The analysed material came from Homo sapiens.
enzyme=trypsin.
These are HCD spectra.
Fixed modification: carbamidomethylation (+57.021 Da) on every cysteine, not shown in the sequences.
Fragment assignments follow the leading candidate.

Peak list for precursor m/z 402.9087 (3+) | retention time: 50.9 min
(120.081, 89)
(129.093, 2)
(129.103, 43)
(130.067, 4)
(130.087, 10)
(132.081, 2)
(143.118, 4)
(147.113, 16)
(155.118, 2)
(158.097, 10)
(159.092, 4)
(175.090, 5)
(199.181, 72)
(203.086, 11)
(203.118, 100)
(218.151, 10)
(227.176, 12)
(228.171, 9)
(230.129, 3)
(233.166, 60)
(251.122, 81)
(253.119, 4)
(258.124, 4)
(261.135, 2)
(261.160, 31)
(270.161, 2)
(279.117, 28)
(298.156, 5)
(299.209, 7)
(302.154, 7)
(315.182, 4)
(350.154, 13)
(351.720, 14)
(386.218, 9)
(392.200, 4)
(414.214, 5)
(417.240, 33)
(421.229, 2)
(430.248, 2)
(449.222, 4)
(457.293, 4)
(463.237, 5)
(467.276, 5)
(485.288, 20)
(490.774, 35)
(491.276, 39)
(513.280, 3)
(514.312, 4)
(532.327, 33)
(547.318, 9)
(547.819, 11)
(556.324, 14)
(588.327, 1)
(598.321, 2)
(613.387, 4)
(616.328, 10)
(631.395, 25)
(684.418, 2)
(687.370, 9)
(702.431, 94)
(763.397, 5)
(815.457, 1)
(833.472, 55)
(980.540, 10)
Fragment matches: {"120.08": "imm. F", "129.10": "y1-H2O", "130.09": "y1-NH3", "147.11": "y1", "159.09": "imm. W", "175.09": "int(MA-CO)", "199.18": "a2", "203.09": "int(MA)", "218.15": "y2", "227.18": "b2", "228.17": "int(VK)", "230.13": "int(WA-CO)", "233.17": "int(LF-CO)", "251.12": "int(FM-CO)", "258.12": "int(WA)", "261.16": "int(LF)", "279.12": "int(FM)", "299.21": "int(AVK)", "302.15": "int(MAV)", "315.18": "int(KW)", "350.15": "int(FMA)", "351.72": "y6 2+", "386.22": "y3-H2O", "392.20": "int(LFM)", "417.24": "y7 2+", "430.25": "int(MAVK)", "449.22": "int(FMAV)", "463.24": "int(LFMA)", "485.29": "int(AVKW)", "490.77": "y8 2+", "491.28": "y8 2+ iso1", "514.31": "y4-H2O", "532.33": "y4", "547.32": "y9 2+", "547.82": "y9 2+ iso1", "631.40": "y5", "702.43": "y6", "833.47": "y7", "980.54": "y8"}
Rank 1: LLFMAVKWAK [99%]
Modified residues: none | Chemical formula: C60H95N13O11S | Precursor error: +4.0 ppm | Share of listed intensity explained: 82% | Bond coverage: 8 of 9 | Neutral mass: 1205.704 Da | Order not shown by the fragments: K7-W8